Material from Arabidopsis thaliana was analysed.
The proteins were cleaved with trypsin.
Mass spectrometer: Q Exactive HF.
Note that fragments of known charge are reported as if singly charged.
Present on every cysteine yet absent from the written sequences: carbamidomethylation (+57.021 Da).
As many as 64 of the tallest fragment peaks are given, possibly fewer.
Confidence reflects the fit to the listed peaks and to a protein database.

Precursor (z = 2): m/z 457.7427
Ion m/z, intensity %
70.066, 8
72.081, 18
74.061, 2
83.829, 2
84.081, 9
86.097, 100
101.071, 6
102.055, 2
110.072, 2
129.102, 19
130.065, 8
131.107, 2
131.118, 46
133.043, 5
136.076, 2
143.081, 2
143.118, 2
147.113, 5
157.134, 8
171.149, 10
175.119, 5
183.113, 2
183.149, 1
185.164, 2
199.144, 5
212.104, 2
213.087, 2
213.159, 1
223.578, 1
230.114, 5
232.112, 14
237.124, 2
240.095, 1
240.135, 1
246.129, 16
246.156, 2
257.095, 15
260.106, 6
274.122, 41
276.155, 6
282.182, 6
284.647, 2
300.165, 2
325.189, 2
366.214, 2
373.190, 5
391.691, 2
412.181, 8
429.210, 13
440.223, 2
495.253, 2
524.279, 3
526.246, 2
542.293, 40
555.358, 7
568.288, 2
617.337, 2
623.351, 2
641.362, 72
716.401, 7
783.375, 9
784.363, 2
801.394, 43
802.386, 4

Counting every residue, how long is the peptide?
7 residues long.

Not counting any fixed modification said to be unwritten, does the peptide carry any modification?
Yes, it bears oxidation on H5.

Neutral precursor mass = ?
913.471 Da; that is (m/z − 1.00728) times 2.

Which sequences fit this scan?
{"LCVLH[+15.9949]EK": "strong, 90%"}

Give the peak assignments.
72.081	imm. V
84.081	imm. K-NH3
86.097	imm. L/I
102.055	imm. E
110.072	imm. H
129.102	y1-H2O
133.043	imm. C(cam)
147.113	y1
185.164	internal-VL-CO
213.159	internal-VL
232.112	internal-CV-CO
246.129	a2
260.106	internal-CV
274.122	b2
276.155	y2
366.214	internal-VLH[+15.9949]
373.190	b3
412.181	y3-NH3
429.210	y3
495.253	internal-VLH[+15.9949]E
524.279	y4-H2O
526.246	internal-CVLH[+15.9949]
542.293	y4
623.351	y5-H2O
641.362	y5
783.375	y6-H2O
784.363	y6-NH3
801.394	y6

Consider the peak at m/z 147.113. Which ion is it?
Ion: y1. m/z: 147.113. Corresponds to the last residue (K), charge 1+.

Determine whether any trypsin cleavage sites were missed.
Count: 0.

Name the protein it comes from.
Albumin (ALB, P02769, Bos taurus), residues 483 to 489; it is shared, with other genes numbering 1.